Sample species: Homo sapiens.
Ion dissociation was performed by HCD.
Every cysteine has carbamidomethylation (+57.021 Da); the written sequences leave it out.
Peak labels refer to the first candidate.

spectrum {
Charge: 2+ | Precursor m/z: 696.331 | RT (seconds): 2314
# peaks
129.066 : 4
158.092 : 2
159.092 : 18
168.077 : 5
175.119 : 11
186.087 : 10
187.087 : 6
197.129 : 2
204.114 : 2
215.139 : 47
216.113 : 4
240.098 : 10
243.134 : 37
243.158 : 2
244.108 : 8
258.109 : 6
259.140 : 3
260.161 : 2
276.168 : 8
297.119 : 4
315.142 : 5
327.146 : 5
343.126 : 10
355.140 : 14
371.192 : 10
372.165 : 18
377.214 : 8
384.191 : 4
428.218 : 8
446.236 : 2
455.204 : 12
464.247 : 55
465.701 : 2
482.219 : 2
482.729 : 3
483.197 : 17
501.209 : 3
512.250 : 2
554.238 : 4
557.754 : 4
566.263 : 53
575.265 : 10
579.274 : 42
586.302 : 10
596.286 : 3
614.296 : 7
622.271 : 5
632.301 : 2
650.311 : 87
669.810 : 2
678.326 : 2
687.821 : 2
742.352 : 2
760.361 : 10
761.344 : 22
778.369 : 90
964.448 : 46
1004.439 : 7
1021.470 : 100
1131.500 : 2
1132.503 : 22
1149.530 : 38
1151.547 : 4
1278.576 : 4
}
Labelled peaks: y1-NH3 158.092; W immonium 159.092; y1 175.119; int(QG) 186.087; a2 215.139; int(GW-CO) 216.113; int(EQ-H2O) 240.098; b2 243.134; int(GW) 244.108; int(EQ) 258.109; y2-NH3 259.140; y2 276.168; b3 371.192; int(QGW) 372.165; y3 377.214; b4 428.218; y4-H2O 446.236; y4 464.247; y8 2+ 482.729; int(EQGW) 501.209; y10-H2O 2+ 566.263; y10 2+ 575.265; y5 579.274; a5 586.302; b5-H2O 596.286; b5 614.296; y6-H2O 632.301; y6 650.311; p-NH3 2+ 687.821; b6 742.352; y7-H2O 760.361; y7-NH3 761.344; y7 778.369; y8 964.448; y9-NH3 1004.439; y9 1021.470; y10-NH3 1132.503; y10 1149.530; y11 1278.576
Plausible peptides:
  LEQGWQADSTTR - 99%
Elemental formula: C58H90N18O22 | Calculated monoisotopic mass: 1390.6477 Da | Bonds covered: 11 of 11 | Protein: COP9 signalosome complex subunit 8 (COPS8, Q99627) | Position in protein: 149-160 | Order taken from the database: none